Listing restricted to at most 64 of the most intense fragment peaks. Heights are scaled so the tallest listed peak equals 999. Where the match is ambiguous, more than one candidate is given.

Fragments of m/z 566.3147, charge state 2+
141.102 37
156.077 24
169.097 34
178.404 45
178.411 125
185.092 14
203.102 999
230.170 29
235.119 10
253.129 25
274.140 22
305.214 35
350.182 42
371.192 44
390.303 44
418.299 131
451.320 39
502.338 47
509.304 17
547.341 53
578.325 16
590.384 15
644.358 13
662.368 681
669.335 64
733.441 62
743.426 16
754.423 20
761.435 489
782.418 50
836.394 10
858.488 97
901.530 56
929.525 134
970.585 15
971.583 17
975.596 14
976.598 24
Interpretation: (tmtpro)-IEDVPAPS
Certainty: firm
PTMs: a TMTpro tag on the N-terminus
Intensity explained: 82%
Backbone bonds with an ion: 6 of 7
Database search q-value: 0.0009
Measured neutral mass: 1130.615 Da
Termini: one end was not made by the enzyme
Order not shown by the fragments: P7-S8
Peak identities:
- y2, 203.102
- b3, 662.368
- b4, 761.435
- b6, 929.525
- b1, 418.299
- b5, 858.488
- a4, 733.441
- a6, 901.530
- b2, 547.341
- a1, 390.303
- y4, 371.192
- PA-CO internal, 141.102
- cleaved tag, 305.214
- PA internal, 169.097
- y3, 274.140
- b4-H2O, 743.426
- y2-H2O, 185.092
- b3-H2O, 644.358

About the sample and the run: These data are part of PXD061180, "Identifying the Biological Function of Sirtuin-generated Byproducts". Species sampled: Homo sapiens. Conditions of this sample: strain: HCT116; material: cell lysate; extract: soluble fraction after 48-58 °C heat gradient; multiplexed treatments: water control, O-acetyl-ADP-ribose, ADP-ribose, nicotinamide, NAD, AMP (1 mM each). Digestion was done with trypsin. Spectra were recorded on Orbitrap Fusion Lumos using HCD fragmentation.